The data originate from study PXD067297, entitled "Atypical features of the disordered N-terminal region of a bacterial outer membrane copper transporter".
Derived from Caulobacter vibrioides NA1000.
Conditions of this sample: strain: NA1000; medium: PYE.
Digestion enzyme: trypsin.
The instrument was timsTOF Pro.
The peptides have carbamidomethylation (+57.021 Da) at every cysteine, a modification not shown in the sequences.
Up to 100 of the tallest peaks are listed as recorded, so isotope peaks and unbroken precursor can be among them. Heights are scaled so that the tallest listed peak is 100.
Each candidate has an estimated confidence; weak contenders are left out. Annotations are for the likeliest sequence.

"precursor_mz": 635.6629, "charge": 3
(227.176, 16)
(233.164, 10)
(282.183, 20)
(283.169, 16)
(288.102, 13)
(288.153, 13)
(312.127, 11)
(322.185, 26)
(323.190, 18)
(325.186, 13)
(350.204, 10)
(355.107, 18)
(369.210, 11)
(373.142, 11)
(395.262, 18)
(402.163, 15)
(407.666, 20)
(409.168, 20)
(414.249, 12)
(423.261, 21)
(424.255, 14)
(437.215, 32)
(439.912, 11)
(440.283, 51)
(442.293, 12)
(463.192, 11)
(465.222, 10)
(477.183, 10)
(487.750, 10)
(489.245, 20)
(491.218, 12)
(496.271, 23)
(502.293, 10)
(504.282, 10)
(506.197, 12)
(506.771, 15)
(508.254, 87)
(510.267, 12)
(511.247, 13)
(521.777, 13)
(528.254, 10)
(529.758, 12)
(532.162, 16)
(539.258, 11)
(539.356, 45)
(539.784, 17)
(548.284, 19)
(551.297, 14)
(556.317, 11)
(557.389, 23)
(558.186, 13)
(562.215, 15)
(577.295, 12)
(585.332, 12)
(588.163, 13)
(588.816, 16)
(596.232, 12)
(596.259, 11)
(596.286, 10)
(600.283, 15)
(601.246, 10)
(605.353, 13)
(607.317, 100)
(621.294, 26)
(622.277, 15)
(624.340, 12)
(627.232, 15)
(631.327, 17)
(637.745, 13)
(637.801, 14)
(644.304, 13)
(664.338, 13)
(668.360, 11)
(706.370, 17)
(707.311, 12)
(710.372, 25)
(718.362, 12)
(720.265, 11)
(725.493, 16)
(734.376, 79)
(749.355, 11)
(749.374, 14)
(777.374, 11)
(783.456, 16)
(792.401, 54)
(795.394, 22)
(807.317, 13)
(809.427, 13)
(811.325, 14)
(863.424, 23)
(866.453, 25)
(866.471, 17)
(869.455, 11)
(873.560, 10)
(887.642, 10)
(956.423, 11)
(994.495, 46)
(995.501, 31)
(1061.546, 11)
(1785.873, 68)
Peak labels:
m/z 322.185: y2 +FR
m/z 437.215: y3 +D
m/z 508.254: y4 +A
m/z 607.317: y5 +V
m/z 792.401: y7 +GQ
m/z 994.495: y9 +TT
m/z 440.283: b4
m/z 539.356: b5 +V
m/z 491.218: y4-NH3
m/z 718.362: y6-NH3
m/z 489.245: y9-NH3++
m/z 423.261: b4-NH3
m/z 995.501: y9 isotope
Hits:
1. VNLIVNEETTGQVADFR (99%)
PTMs: none
Molecular formula: C82H133N23O29
Monoisotopic mass: 1903.9640 Da
Precursor mass error: +1.5 ppm
Share of listed intensity explained: 28%
Bond coverage: 8 of 16
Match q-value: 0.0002
Protein: 4-hydroxyphenylpyruvate dioxygenase (CCNA_02616, A0A0H3CB33)
Species: Caulobacter vibrioides
Observed mass: 1903.967 Da
Order not fixed by the main ion series: V1-I4, N6-E8, G11-Q12, F16-R17